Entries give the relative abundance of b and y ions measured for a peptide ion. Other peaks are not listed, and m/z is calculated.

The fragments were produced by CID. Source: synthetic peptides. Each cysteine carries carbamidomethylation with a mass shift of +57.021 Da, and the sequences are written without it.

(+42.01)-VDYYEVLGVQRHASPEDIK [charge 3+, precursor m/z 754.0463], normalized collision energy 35
260.197 12 y2
420.177 8 b3
526.778 2 y9 2+
583.240 5 b4
590.807 3 y10 2+
601.319 2 y5
640.341 4 y11 2+
668.852 36 y12 2+
688.351 3 y6
712.282 7 b5
725.394 15 y13 2+
774.928 11 y14 2+
786.894 6 b13 2+
811.351 7 b6
830.410 9 b14 2+
839.450 27 y15 2+
896.447 2 y8
920.981 35 y16 2+
924.435 2 b7
943.458 2 b16 2+
981.456 1 b8
1000.971 100 b17 2+
1002.513 39 y17 2+
1052.548 1 y9
1057.513 7 b18 2+
1060.026 24 y18 2+
1364.684 1 b11

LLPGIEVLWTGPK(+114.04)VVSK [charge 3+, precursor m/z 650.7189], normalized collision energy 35
227.175 11 b2
558.314 4 y9 2+
862.491 100 y15 2+

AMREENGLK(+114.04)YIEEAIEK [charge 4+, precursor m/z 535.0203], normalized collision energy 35
203.085 2 b2
230.642 2 y4 2+
244.618 2 b4 2+
276.155 14 y2
295.163 4 y5 2+
309.139 4 b5 2+
359.186 6 b3
366.161 12 b6 2+
381.857 2 b9 3+
389.239 24 y3
394.671 6 b7 2+
416.227 17 y7 2+
436.212 10 b10 3+
450.582 3 y10 3+
451.213 19 b8 2+
460.277 43 y4
469.589 5 y11 3+
473.906 44 b11 3+
488.229 6 b4
497.758 23 y8 2+
507.603 25 y12 3+
516.921 19 b12 3+
550.618 8 y13 3+
559.935 17 b13 3+
572.282 19 b9 2+
583.614 13 b14 3+
589.319 74 y5
593.632 2 y14 3+
617.271 11 b5
618.827 100 y9 2+
621.309 6 b15 3+
645.665 77 y15 3+
653.814 21 b10 2+
664.323 5 b16 3+
675.369 25 y10 2+
689.346 32 y16 3+
703.880 25 y11 2+
710.356 85 b11 2+
718.362 95 y6
731.314 6 b6
760.901 6 y12 2+
774.877 21 b12 2+
788.336 9 b7
825.423 1 y13 2+
831.446 11 y7
839.399 6 b13 2+
874.917 10 b14 2+
901.420 11 b8
931.459 2 b15 2+
994.509 2 y8
995.981 1 b16 2+

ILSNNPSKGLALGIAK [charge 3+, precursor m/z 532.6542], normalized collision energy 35
218.150 2 y2
227.175 12 b2
286.692 1 y6 2+
314.207 2 b3
331.234 1 y3
343.234 2 y7 2+
371.745 2 y8 2+
388.255 12 y4
428.250 9 b4
456.251 3 b9 2+
501.340 14 y5
542.293 1 b5
548.311 4 b11 2+
572.377 21 y6
584.856 17 y12 2+
604.854 6 b12 2+
633.364 4 b13 2+
641.878 11 y13 2+
685.461 100 y7
689.906 3 b14 2+
725.425 2 b15 2+
742.482 45 y8
854.473 1 b8
911.495 1 b9

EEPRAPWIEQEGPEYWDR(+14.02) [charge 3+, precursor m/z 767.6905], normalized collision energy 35
259.092 3 b2
292.145 1 b5 2+
304.162 8 y2
340.672 1 b6 2+
356.145 2 b3
391.677 5 y5 2+
440.203 36 y6 2+
468.714 19 y7 2+
490.241 33 y3
512.246 2 b4
533.235 7 y8 2+
554.775 16 b9 2+
583.283 16 b5
597.265 17 y9 2+
618.804 29 b10 2+
653.304 31 y4
661.786 17 y10 2+
680.336 7 b6
683.325 89 b11 2+
711.836 57 b12 2+
760.362 3 b13 2+
782.347 9 y5
811.368 4 y12 2+
824.884 11 b14 2+
859.894 18 y13 2+
866.416 7 b7
879.400 64 y6
895.413 7 y14 2+
906.415 18 b15 2+
936.421 100 y7
973.463 2 y15 2+
979.500 25 b8
999.455 21 b16 2+
1021.990 34 y16 2+
1056.969 5 b17 2+
1065.464 30 y8
1108.542 10 b9
1193.522 11 y9
1236.601 5 b10
1322.565 8 y10
1365.643 6 b11
1422.665 10 b12
1435.649 1 y11